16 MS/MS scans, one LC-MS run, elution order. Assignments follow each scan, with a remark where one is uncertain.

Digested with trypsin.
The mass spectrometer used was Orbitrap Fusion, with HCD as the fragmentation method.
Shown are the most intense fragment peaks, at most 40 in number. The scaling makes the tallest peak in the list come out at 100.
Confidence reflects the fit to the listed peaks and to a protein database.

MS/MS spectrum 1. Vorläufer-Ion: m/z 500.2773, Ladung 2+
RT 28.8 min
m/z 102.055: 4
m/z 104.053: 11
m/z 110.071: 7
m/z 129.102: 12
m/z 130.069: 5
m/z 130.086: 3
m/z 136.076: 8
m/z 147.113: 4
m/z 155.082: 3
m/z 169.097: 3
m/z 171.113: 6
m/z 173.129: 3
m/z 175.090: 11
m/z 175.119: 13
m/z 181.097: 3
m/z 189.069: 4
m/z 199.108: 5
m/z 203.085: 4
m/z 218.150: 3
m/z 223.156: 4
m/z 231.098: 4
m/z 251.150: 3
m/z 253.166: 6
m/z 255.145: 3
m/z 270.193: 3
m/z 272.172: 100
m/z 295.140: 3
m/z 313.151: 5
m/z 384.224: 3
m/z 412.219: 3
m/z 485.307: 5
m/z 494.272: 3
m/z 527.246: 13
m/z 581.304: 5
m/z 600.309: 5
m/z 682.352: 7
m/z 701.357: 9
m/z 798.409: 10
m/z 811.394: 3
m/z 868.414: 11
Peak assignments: imm(E) 102.055; y1-18 129.102; y1-17 130.086; y1 147.113; y2 218.150; y5 485.307
Possible peptides:
1) QAESVPAVAK (prob. 60%)

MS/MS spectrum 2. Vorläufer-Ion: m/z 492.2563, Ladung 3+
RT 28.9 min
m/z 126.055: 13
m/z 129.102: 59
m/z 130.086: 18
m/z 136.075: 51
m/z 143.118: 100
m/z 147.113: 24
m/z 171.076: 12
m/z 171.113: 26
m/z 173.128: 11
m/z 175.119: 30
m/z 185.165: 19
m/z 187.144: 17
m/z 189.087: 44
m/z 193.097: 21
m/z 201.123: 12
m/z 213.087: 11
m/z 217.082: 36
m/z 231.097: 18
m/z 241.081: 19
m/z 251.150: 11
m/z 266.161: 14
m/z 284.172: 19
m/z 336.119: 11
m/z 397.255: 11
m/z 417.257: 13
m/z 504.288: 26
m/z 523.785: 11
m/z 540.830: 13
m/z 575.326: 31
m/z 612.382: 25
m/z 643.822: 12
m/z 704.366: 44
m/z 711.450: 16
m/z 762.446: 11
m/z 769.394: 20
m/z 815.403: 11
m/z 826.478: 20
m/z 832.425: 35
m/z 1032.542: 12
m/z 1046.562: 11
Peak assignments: y1 175.119; y4 417.257; y5 504.288; y6 575.326; y7 704.366; y8-17 815.403; y8 832.425; y10 1032.542
Possible peptides:
1) SQLNSLQEASGGKR (prob. 95%)
Chemical formula: C59H103N21O23
Monoisotopic mass: 1473.7536 Da
Intensity explained: 22%
Stretches of unproven order: S1-N4, S5-L6, G11-K13

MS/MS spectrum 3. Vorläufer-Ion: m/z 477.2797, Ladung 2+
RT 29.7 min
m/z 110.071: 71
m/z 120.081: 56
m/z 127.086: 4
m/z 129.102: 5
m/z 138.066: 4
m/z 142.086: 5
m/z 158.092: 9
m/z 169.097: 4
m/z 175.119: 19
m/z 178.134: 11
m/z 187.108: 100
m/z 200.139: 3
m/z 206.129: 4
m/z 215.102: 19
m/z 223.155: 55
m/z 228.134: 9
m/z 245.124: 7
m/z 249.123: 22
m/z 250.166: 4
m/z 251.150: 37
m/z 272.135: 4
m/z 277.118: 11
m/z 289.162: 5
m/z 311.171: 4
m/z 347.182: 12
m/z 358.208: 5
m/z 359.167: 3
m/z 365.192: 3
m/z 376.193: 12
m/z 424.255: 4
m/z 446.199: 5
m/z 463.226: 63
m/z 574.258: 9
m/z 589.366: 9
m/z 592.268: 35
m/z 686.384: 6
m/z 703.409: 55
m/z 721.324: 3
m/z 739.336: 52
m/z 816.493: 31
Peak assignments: imm(H) 110.071; y1-17 158.092; y1 175.119; internal LN-28 200.139; a2 223.155; internal LN 228.134; y2-17 245.124; b2 251.150; b3-18 347.182; y3-17 358.208; b3 365.192; y5 589.366; y6-17 686.384; y6 703.409; y7 816.493
Possible peptides:
1) HLNITLSR (prob. 85%)
Chemical formula: C41H72N14O12
Monoisotopic mass: 952.5454 Da
Intensity explained: 42%
Stretches of unproven order: I4-S7

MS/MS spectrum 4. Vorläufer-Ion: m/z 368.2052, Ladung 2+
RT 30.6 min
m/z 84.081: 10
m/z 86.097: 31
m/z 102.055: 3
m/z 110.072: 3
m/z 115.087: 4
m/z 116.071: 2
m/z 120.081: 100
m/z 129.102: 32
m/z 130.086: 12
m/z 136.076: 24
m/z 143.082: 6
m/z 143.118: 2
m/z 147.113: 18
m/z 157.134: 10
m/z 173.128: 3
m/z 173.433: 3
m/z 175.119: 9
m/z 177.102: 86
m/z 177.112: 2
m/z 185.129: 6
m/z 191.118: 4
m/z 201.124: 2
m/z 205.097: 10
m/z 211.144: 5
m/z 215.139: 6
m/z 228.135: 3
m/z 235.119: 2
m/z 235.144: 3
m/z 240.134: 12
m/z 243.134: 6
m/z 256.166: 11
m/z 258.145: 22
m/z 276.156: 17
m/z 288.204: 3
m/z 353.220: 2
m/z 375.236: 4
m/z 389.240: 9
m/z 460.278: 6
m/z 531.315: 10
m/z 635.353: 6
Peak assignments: imm(K-17) 84.081; imm(L/I) 86.097; imm(E) 102.055; internal AA-28 115.087; imm(F) 120.081; y1-18 129.102; y1-17 130.086; internal AA 143.082; y1 147.113; internal AL-28 157.134; a2 177.102; internal AL 185.129; b2 205.097; internal LE-28 215.139; internal LE 243.134; internal AAL 256.166; y2-18 258.145; y2 276.156; y3 389.240; y4 460.278; y5 531.315
Possible peptides:
1) GFAALEK (prob. 90%)
Chemical formula: C34H54N8O10
Monoisotopic mass: 734.3963 Da
Intensity explained: 81%
Stretches of unproven order: G1-F2

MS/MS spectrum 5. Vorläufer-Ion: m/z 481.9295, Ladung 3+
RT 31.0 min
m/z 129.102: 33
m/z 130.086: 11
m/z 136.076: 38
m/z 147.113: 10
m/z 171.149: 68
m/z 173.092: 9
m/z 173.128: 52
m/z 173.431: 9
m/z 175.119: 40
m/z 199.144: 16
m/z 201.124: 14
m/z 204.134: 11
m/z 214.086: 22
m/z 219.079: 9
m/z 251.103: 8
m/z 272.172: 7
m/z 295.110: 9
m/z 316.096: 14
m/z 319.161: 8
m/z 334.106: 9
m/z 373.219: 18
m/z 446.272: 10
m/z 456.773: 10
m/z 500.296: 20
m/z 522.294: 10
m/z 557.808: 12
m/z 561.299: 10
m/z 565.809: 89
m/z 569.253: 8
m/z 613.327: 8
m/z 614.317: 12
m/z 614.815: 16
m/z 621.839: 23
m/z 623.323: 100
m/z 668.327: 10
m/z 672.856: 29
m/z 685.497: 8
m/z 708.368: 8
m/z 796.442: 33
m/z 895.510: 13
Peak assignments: a2 171.149; y1 175.119; b2 199.144; internal SM 219.079; internal DSM-18 316.096; internal DSM 334.106; y3 373.219; y8^2 456.773; y9^2 522.294; y10^2 565.809; y11-18^2 614.317; y11-18^2 M+1 614.815; y11^2 623.323; y12^2 672.856; y7-17 796.442; y8-17 895.510
Possible peptides:
1) VVDSMVGNLRPTR (prob. 99%)
Chemical formula: C60H106N20O19S
Monoisotopic mass: 1442.7664 Da
Intensity explained: 58%
Stretches of unproven order: V6-R10, P11-T12

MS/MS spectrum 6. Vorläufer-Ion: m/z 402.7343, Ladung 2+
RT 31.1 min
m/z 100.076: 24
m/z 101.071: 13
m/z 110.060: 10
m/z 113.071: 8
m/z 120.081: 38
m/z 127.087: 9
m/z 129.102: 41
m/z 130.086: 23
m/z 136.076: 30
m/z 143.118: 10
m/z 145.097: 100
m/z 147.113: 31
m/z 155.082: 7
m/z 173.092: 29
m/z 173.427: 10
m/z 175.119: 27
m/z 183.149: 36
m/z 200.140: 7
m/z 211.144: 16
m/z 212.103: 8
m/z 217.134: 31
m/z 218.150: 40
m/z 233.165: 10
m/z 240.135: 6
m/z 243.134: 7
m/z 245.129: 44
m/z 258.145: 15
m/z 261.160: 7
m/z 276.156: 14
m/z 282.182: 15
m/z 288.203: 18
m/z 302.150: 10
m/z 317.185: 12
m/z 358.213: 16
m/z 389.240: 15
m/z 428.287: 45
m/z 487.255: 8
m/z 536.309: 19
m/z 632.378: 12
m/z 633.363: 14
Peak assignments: imm(F) 120.081; y1-18 129.102; y1-17 130.086; a2 145.097; y1 147.113; b2-18 155.082; b2 173.092; internal PI-28 183.149; y2-18 200.140; internal PI 211.144; b3-18 212.103; internal FP-28 217.134; y2 218.150; internal FP 245.129; internal PIA 282.182; internal GFP 302.150; y7-18^2 358.213; y4 428.287; y6 632.378
Possible peptides:
1) ATGFPIAK (prob. 75%)

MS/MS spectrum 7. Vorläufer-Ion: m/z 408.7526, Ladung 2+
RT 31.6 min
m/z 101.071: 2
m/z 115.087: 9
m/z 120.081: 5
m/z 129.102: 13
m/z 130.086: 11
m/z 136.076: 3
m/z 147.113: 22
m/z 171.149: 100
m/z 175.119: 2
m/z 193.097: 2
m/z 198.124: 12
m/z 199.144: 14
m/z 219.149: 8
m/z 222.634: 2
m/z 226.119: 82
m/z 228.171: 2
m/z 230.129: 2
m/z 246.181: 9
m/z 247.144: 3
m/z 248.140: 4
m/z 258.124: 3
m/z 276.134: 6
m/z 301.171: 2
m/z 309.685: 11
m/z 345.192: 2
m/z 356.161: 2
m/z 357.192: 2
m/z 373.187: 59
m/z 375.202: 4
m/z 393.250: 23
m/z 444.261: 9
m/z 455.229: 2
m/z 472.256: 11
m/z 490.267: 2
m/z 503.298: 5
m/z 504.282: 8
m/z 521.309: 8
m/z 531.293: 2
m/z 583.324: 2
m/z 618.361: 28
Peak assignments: imm(Q) 101.071; imm(F) 120.081; y1-18 129.102; y1-17 130.086; y1 147.113; a2 171.149; internal PQ-28 198.124; b2 199.144; internal FV-28 219.149; internal PQ 226.119; y2-18 228.171; y2 246.181; internal FV 247.144; internal QF-28 248.140; internal QF 276.134; y5-17^2 301.171; y5^2 309.685; internal PQF 373.187; internal QFV 375.202; y3 393.250; internal VPQF 472.256; y4-18 503.298; y4-17 504.282; y4 521.309; y5 618.361
Possible peptides:
1) VVPQFVK (prob. 90%)
Chemical formula: C40H65N9O9
Monoisotopic mass: 815.4905 Da
Intensity explained: 91%
Stretches of unproven order: none

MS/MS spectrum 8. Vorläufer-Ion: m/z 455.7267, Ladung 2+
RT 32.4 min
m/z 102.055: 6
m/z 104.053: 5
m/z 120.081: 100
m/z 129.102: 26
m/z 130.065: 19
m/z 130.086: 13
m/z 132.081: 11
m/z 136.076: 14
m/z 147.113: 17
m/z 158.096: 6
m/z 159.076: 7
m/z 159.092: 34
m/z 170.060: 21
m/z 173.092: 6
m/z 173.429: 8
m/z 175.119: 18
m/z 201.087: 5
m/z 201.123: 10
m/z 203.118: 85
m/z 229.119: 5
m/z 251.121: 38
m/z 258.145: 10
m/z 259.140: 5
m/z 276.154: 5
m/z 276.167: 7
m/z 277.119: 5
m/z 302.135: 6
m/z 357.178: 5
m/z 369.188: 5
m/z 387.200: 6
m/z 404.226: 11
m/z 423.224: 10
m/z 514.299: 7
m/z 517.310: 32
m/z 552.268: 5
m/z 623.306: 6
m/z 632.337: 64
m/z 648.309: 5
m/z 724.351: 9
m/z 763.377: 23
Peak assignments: imm(M) 104.053; imm(F) 120.081; y1 175.119; internal DI-28 201.123; internal DI 229.119; a2 251.121; y2-17 259.140; y2 276.167; internal DIQ 357.178; y3-17 387.200; y3 404.226; y4 517.310; y5 632.337; y6 763.377
Possible peptides:
1) FMDIQTR (prob. 98%)
Chemical formula: C39H63N11O12S
Monoisotopic mass: 909.4378 Da
Intensity explained: 48%
Stretches of unproven order: none

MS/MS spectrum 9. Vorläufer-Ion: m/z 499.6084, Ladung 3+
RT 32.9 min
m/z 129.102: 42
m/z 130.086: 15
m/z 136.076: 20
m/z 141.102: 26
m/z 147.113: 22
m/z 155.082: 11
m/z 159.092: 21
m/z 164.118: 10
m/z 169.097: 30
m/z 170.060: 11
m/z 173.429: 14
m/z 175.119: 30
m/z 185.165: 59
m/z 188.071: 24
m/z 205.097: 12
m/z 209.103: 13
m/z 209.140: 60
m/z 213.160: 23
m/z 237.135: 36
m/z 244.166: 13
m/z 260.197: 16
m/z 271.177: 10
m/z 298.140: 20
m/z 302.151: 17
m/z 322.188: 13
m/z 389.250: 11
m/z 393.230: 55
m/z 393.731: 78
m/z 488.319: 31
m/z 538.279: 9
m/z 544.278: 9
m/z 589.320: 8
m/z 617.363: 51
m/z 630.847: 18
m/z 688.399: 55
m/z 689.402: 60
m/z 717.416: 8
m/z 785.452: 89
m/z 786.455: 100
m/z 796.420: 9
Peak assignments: y1-18 129.102; y1-17 130.086; y1 147.113; a2 209.140; b2 237.135; y2 260.197; b5 538.279; y5 589.320; y11^2 630.847; y6 717.416
Possible peptides:
1) HVPGFIEKAEELK (prob. 95%)
Chemical formula: C69H109N17O20
Monoisotopic mass: 1495.8035 Da
Intensity explained: 20%
Stretches of unproven order: H1-V2, P3-F5, I6-E7, A9-E11

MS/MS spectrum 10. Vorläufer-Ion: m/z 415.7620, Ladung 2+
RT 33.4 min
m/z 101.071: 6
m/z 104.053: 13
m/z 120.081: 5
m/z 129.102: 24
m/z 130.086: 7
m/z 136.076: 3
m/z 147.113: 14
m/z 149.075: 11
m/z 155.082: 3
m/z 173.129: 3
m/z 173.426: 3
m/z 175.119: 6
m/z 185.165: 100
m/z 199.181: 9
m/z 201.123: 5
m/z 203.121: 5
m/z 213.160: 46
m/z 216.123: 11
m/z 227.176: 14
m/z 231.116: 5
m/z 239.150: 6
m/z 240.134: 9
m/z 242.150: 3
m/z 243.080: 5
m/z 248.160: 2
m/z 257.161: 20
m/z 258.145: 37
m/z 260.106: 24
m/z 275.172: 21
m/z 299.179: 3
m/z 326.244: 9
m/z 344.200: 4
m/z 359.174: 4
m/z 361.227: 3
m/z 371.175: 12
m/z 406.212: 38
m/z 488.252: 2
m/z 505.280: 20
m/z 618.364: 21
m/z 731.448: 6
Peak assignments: imm(Q) 101.071; imm(M) 104.053; y1-18 129.102; y1-17 130.086; y1 147.113; a2 185.165; internal LL-28 199.181; internal VM-28 203.121; b2 213.160; internal LL 227.176; internal VM 231.116; y2-18 257.161; y2-17 258.145; internal MQ 260.106; y2 275.172; b3 326.244; internal LVM 344.200; internal VMQ 359.174; y3 406.212; y4-17 488.252; y4 505.280; y5 618.364; y6 731.448
Possible peptides:
1) VLLVMQK (prob. 98%)
Chemical formula: C38H71N9O9S
Monoisotopic mass: 829.5095 Da
Intensity explained: 83%
Stretches of unproven order: none

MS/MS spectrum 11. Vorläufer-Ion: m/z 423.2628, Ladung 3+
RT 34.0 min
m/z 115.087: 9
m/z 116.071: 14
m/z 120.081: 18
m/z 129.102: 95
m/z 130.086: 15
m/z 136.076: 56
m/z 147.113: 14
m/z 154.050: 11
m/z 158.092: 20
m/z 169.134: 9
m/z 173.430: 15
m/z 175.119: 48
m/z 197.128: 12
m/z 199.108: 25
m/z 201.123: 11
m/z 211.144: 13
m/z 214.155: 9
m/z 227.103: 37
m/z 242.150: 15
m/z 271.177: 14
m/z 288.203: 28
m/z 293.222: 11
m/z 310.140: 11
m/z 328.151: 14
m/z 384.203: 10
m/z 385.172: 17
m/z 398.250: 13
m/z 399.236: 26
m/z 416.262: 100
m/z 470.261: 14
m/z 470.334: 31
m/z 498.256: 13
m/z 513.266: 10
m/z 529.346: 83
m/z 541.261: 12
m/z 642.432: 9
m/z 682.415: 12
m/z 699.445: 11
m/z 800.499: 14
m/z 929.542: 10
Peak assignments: y1-17 158.092; y1 175.119; internal PE-28 199.108; internal LQ-28 214.155; internal PE 227.103; internal LQ 242.150; y2-17 271.177; y2 288.203; internal PET-18 310.140; internal PET 328.151; internal PETG 385.172; y3-18 398.250; y3-17 399.236; y3 416.262; internal PETGL 498.256; y4 529.346; y5 642.432; y6 699.445; y7 800.499; y8 929.542
Possible peptides:
1) LKPETGLLQLR (prob. 98%)
Chemical formula: C57H102N16O16
Monoisotopic mass: 1266.7660 Da
Intensity explained: 57%
Stretches of unproven order: L1-P3

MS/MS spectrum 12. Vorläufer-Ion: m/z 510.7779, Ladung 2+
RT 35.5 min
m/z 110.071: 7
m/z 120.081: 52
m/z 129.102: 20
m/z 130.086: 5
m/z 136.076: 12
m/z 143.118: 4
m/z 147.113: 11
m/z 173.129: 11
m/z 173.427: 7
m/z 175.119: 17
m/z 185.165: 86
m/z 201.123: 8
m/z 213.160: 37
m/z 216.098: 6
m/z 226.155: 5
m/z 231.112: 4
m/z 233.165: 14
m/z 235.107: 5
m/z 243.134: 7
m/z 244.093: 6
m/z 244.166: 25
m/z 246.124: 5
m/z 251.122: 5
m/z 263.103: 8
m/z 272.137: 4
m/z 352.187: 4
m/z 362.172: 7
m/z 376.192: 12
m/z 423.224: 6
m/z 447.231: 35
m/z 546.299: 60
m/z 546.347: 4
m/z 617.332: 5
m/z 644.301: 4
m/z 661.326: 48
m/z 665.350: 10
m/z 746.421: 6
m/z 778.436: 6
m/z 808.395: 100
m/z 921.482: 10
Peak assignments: imm(F) 120.081; internal TV-28 173.129; y1 175.119; a2 185.165; internal TV 201.123; b2 213.160; internal FD-28 235.107; internal FD 263.103; y2-17 272.137; y5 546.299; y6-17 644.301; y6 661.326; y7 808.395; y8 921.482
Possible peptides:
1) VLFDGTVNR (prob. 90%)
Chemical formula: C45H73N13O14
Monoisotopic mass: 1019.5400 Da
Intensity explained: 65%
Stretches of unproven order: G5-N8

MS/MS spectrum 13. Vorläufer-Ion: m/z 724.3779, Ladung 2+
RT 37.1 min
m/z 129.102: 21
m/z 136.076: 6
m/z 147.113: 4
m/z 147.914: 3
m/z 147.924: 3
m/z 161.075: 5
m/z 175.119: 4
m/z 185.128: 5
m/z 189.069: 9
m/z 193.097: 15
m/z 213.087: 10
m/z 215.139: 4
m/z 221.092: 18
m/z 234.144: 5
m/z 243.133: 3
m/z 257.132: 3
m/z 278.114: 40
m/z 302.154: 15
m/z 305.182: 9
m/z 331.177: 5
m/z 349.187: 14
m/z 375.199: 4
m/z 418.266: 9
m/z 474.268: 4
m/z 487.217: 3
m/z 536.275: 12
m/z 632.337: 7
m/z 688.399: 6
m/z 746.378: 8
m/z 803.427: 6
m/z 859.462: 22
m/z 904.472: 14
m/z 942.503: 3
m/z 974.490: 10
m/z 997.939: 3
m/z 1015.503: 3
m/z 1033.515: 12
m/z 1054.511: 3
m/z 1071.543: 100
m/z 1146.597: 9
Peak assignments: y1-18 129.102; y1 147.113; a2 161.075; b2 189.069; y2 234.144; b3 302.154; y3 305.182; y4 418.266; y7 688.399; y8 803.427; y9 904.472; y10-18 1015.503; y10 1033.515; y11 1146.597
Possible peptides:
1) GMILETDGNVIASK (prob. 99%)
Chemical formula: C61H106N16O22S
Monoisotopic mass: 1446.7388 Da
Intensity explained: 29%
Stretches of unproven order: G1-M2, G8-V10

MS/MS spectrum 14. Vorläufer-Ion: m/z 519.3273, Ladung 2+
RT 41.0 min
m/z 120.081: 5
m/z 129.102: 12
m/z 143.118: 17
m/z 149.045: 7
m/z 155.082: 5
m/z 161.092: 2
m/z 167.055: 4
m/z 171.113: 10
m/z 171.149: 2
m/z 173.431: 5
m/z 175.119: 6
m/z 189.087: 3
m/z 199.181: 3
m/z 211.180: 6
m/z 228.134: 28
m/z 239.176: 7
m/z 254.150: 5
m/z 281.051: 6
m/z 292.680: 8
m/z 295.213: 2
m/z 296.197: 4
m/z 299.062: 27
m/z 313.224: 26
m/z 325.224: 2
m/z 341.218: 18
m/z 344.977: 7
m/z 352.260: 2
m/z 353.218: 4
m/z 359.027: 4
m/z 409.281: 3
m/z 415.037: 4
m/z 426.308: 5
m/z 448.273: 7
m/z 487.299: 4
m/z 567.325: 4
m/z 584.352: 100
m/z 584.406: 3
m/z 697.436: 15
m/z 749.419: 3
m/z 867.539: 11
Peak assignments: a2 143.118; internal PG 155.082; b2 171.113; y1 175.119; b3 228.134; internal PGV 254.150; y6^2 292.680; a4 313.224; b4 341.218; internal PGVV 353.218; y5 487.299; y6-17 567.325; y6 584.352; y7 697.436; y9 867.539
Possible peptides:
1) GLGLIPGVVGR (prob. 95%)
Chemical formula: C47H84N14O12
Monoisotopic mass: 1036.6393 Da
Intensity explained: 65%
Stretches of unproven order: G1-L2, G7-G10

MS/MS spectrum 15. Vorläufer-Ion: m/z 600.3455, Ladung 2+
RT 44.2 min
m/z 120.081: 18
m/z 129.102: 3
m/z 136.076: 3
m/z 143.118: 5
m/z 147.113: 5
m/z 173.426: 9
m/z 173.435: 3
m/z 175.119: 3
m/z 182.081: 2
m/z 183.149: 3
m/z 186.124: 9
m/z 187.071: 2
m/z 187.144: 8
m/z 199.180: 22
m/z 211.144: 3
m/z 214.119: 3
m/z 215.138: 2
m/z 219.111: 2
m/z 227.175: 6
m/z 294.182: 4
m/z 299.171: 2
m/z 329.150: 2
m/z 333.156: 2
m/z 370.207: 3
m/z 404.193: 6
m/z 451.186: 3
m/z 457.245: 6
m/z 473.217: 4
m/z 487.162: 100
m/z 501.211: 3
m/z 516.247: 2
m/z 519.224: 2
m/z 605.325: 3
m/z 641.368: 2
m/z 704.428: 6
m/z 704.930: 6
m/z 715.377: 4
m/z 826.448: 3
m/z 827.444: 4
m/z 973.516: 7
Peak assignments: imm(F) 120.081; y1-18 129.102; imm(Y) 136.076; y1 147.113; a2 199.180; b2 227.175; y2 294.182; internal NAL 299.171; internal FAN 333.156; internal ANAL 370.207; internal FANA 404.193; y3 457.245; y5 641.368; y7 826.448; y8 973.516
Possible peptides:
1) LIFANALYFK (prob. 90%)
Chemical formula: C61H90N12O13
Monoisotopic mass: 1198.6750 Da
Intensity explained: 32%
Stretches of unproven order: A4-N5, A6-L7

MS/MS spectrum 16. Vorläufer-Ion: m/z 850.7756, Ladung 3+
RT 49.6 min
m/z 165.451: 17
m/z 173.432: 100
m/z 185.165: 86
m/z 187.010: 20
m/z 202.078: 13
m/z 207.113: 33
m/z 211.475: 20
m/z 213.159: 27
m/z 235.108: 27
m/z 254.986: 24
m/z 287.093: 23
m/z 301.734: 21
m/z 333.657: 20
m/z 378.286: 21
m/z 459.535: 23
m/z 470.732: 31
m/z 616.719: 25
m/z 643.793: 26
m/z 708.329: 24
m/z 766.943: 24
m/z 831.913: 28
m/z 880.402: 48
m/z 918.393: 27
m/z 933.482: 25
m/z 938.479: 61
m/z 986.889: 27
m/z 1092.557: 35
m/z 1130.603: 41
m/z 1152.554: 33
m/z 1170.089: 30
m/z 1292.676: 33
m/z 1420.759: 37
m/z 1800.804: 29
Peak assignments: a2 185.165; b2 213.159; y7 880.402; y16^2 938.479; y9 1092.557; y11 1292.676; y12 1420.759
Possible peptides:
1) IVSFLDPDGWKTVLVDNEDFLK (prob. 90%)
Chemical formula: C119H180N26O36
Monoisotopic mass: 2549.3054 Da
Intensity explained: 31%
Stretches of unproven order: I1-V2, S3-D6, P7-W10, T12-V13, L14-V15, D16-K22